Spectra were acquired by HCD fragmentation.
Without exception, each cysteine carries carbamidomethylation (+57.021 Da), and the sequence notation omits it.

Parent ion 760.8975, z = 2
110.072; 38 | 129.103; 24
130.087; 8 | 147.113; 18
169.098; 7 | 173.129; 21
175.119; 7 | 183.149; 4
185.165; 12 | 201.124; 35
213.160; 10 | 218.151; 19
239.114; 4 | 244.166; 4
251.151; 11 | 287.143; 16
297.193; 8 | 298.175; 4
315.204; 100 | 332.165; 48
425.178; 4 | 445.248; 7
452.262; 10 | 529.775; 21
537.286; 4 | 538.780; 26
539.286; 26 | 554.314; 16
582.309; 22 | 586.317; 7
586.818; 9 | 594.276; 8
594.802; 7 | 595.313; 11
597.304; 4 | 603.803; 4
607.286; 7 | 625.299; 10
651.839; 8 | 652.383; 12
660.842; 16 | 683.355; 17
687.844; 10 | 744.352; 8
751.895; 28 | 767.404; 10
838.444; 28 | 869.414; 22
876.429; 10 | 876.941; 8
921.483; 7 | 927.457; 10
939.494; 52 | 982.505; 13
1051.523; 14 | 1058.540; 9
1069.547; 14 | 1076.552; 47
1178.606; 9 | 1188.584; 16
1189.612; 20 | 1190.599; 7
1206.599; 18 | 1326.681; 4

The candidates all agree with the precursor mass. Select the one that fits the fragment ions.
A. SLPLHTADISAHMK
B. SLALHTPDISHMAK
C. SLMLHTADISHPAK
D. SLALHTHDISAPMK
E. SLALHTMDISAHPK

SLMLHTADISHPAK, candidate C. A count of matched b and y ions gives 5 for A, 6 for B, 22 for C, 4 for D and 12 for E.

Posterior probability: 99%
Explained peaks:
Imm-H 110.072
y1-18 129.103
y1-17 130.087
y1 147.113
int. PA 169.098
a2 173.129
b2 201.124
y2 218.151
int. HT 239.114
int. LH 251.151
y3-18 297.193
y3-17 298.175
y3 315.204
b3 332.165
int. HTAD 425.178
b4 445.248
y4 452.262
y10-18^2 529.775
y10^2 538.780
y10^2 13C 539.286
a5 554.314
b5 582.309
y11-18^2 586.317
y11-18^2 13C 586.818
b11-18^2 594.802
b11^2 603.803
y12-18^2 651.839
y6 652.383
y12^2 660.842
b6 683.355
b13^2 687.844
prec-18^2 751.895
y7 767.404
y8 838.444
b8 869.414
y9-18 921.483
y9 939.494
b9 982.505
b10-18 1051.523
y10-18 1058.540
b10 1069.547
y10 1076.552
a11 1178.606
b11-18 1188.584
b11 1206.599